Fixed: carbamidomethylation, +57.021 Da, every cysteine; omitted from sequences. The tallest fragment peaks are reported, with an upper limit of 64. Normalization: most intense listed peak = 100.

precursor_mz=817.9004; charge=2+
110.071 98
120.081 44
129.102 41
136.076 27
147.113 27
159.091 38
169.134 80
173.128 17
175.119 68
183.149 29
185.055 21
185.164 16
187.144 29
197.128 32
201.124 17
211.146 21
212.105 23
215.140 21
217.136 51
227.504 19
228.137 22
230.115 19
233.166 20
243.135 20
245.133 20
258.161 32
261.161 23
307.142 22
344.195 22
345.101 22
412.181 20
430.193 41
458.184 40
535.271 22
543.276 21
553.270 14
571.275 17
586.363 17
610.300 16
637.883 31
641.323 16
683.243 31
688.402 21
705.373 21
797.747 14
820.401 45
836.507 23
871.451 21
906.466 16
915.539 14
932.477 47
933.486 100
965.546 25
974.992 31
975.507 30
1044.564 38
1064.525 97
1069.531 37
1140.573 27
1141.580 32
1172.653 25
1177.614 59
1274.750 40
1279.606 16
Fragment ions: 147.113 y1 +K | 705.373 y7 | 820.401 y8 +D | 933.486 y9 +I | 1064.525 y10 +M | 1177.614 y11 +L | 345.101 b4 | 458.184 b5 +L | 571.275 b6 +L | 129.102 y1-H2O | 553.270 b6-H2O | 430.193 a5 | 543.276 a6
Top candidate: N[Deamidated]DGGLLMIDSETAGIK
How sure: fairly high
Lower-ranked matches: none found
Elemental formula: C68H115N17O27S
Intensity explained: 27%
Cleavages seen: 7 of 15
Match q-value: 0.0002
From protein: Desmoglein 3 (DSG3, E1BM91)
Protein's organism: Bos taurus
Precursor neutral mass: 1633.786 Da
Order not fixed by the main ion series: N1-G4, S10-I15

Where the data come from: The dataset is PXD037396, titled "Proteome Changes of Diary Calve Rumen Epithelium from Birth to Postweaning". The sample under study is from Bos taurus. Proteins were proteolysed with trypsin. Note that the data were acquired on Q Exactive HF with HCD fragmentation.